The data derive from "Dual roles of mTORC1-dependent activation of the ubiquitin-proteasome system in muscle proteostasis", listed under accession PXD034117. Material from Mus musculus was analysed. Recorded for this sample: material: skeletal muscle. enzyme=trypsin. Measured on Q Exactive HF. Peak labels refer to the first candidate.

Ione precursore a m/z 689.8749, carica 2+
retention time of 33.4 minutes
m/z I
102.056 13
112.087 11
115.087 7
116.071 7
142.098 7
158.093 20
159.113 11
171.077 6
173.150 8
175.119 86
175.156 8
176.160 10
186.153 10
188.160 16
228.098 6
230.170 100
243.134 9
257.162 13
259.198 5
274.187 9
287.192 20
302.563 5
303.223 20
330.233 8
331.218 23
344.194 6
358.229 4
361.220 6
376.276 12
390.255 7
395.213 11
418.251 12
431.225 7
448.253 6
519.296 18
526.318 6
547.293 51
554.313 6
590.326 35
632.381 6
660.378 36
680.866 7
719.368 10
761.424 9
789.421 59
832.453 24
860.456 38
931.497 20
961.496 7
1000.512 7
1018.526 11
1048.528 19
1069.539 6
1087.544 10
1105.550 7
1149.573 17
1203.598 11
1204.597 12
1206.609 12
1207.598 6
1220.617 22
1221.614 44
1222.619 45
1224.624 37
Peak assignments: y1 +R at 175.119, y2 +V at 274.187, y3 +S at 361.220, y4 +S at 448.253, y6 +AA at 590.326, y7 +E at 719.368, y8 +L at 832.453, y9 +E at 961.496, y10 +S at 1048.528, b1 +(tmt)-T at 331.218, b2 +S at 418.251, b3 +E at 547.293, b4 +L at 660.378, b5 +E at 789.421, b6 +A at 860.456, b7 +A at 931.497, b8 +S at 1018.526, b9 +S at 1105.550, y1-NH3 at 158.093, y2-NH3 at 257.162, y3-NH3 at 344.194, y4-NH3 at 431.225, b8-H2O at 1000.512, b9-H2O at 1087.544, a1 at 303.223, a2 at 390.255, a4 at 632.381, a5 at 761.424, parent-H2O++ at 680.866, internal-EL at 243.134, immonium E at 102.056, immonium R-NH3 at 112.087, cleaved tag at 230.170
Top candidate: (tmt)-TSELEAASSVR
How sure: 99%
Elemental formula: C54[13C]4H100N15[15N]O22
Calculated mass: 1377.7303 Da
Share of listed intensity explained: 64%
Backbone bonds with an ion: 10 of 10
From protein: Titin (Ttn, A2ASS6)
Residues: 34291-34301